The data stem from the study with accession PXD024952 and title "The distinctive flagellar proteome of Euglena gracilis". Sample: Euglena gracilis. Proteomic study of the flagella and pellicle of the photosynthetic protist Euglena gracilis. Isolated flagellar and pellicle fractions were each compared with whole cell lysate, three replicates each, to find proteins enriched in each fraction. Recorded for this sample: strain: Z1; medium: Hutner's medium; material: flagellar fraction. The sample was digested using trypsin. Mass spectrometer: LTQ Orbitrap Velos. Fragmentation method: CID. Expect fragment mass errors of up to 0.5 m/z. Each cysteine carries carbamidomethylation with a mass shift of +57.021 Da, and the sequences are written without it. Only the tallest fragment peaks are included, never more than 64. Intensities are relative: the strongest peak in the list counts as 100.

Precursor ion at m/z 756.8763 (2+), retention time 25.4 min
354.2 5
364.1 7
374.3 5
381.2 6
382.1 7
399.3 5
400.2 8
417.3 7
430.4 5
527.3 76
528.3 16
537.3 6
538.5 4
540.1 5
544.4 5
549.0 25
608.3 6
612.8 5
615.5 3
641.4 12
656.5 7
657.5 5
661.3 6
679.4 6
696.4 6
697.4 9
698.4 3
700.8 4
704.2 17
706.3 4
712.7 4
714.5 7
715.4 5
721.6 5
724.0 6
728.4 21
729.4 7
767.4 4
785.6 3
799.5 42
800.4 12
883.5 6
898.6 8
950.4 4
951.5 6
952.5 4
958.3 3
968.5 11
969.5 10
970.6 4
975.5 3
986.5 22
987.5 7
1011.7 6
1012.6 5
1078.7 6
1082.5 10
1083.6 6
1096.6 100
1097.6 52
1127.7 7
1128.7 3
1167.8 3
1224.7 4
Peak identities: 430.4 = y4, 527.3 = y5, 641.4 = y6, 728.4 = y7, 799.5 = y8, 898.6 = y9, 1096.6 = y11, 549.0 = y11²⁺, 1167.8 = y12, 1224.7 = y13, 417.3 = b5, 714.5 = b8, 986.5 = b11, 1083.6 = b12, 1078.7 = y11-H2O, 399.3 = b5-H2O, 400.2 = b5-NH3, 696.4 = b8-H2O, 697.4 = b8-NH3, 767.4 = b9-H2O, 968.5 = b11-H2O, 528.3 = y5+i, 698.4 = b8-NH3+i, 729.4 = y7+i, 800.4 = y8+i, 987.5 = b11+i, 1097.6 = y11+i
Proposed peptides:
* SSNGAPTVASNPPSAR | 99%
Molecular formula: C61H101N21O24 | Intensity explained: 70% | Backbone bonds with an ion: 9 of 15 | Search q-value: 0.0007 | Protein match: Protein kinase A (B5THA3) | Neutral mass: 1511.738 Da | Order not shown by the fragments: S1-N3, P6-T7, P13-R16